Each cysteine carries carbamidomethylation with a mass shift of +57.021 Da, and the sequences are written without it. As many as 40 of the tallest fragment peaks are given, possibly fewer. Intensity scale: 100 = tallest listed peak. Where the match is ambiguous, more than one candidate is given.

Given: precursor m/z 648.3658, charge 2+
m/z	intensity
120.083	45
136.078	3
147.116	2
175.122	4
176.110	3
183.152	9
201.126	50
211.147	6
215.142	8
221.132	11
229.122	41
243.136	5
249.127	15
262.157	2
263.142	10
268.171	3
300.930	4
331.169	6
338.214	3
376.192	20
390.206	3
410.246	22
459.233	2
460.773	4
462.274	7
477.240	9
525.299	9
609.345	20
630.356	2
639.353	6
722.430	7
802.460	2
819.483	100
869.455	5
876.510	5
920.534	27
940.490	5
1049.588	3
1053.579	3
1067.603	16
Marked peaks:
y1 175.122
y2 262.157
y4 462.274
y5 609.345
y6 722.430
y7 819.483
y7(2+) 410.246
y8 920.534
y8(2+) 460.773
y9 1067.603
b2 229.122
b3 376.192
b4 477.240
y7-NH3 802.460
y9-H2O 1049.588
y9-H2O(2+) 525.299
b4-H2O 459.233
a2 201.126
precursor-H2O(2+) 639.353
internal PI-CO 183.152
internal PI 211.147
internal FT-CO 221.132
internal FT 249.127
immonium F 120.083
Match: DLFTPIFTVSR (99%)
Modifications: none
Chemical formula: C61H94N14O17
Source protein: Citrate synthase (citZ, A0A1D2KCE5)
Residues: 324-334
Species: Brochothrix thermosphacta
Measured neutral mass: 1294.717 Da

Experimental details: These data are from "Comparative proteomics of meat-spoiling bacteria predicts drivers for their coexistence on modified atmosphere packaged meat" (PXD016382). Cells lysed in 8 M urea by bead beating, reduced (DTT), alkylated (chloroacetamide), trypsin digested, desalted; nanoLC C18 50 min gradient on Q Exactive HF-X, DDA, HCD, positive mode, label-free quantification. Sample conditions: material: bacterial cells; medium: meat simulation medium; time: exponential growth phase. Proteolysis was carried out with trypsin. For these measurements the instrument was Q Exactive HF-X and fragmentation was done by HCD.